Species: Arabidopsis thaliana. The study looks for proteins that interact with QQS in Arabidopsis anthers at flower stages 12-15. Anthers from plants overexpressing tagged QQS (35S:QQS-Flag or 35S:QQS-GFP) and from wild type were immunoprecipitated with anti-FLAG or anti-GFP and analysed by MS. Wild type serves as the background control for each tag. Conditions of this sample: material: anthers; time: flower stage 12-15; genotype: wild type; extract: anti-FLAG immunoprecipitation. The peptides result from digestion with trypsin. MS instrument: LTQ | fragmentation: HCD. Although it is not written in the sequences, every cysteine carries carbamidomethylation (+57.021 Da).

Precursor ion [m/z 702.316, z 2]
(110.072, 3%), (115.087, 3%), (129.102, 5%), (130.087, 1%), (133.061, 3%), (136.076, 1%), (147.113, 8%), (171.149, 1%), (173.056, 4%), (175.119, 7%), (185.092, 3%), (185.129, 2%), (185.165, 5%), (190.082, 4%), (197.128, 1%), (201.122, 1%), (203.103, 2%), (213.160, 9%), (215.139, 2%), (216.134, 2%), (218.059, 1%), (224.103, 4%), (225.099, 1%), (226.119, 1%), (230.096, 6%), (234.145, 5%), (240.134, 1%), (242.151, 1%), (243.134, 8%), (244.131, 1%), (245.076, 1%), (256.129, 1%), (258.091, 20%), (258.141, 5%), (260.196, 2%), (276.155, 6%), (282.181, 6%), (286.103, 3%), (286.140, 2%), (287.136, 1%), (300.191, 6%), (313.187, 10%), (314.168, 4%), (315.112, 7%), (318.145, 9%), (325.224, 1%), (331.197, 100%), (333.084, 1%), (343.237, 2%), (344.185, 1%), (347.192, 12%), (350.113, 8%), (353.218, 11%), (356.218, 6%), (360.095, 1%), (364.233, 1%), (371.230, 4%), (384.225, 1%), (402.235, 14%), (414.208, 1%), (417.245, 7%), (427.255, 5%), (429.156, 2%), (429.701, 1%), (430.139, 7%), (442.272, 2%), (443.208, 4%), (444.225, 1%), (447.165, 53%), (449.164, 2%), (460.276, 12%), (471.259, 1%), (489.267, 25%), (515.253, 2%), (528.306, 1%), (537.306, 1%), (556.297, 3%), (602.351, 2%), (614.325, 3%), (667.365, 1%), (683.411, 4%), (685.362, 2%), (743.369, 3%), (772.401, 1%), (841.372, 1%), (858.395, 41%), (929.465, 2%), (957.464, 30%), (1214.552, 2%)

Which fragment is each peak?
133.061 [y1+ +N], 190.082 [y2+ +G], 350.113 [y3+ +C], 447.165 [y4+ +P], 414.208 [b3+ +RQE], 515.253 [b4+ +T], 614.325 [b5+ +V], 743.369 [b6+ +E], 858.395 [b7+ +D], 429.701 [b7++], 957.464 [b8+ +V], 1214.552 [b10+ +PC], 173.056 [y2-NH3+], 333.084 [y3-NH3+], 429.156 [y4-H2O+], 430.139 [y4-NH3+], 841.372 [b7-NH3+], 929.465 [a8+], 315.112 [int(PCG)]

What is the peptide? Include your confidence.
RQETVEDVPCGN
ID confidence: 99%

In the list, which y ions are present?
y1, y2, y3 and y4.

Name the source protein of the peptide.
Elongation factor 2 (LOS1, Q9ASR1), residues 439 to 450.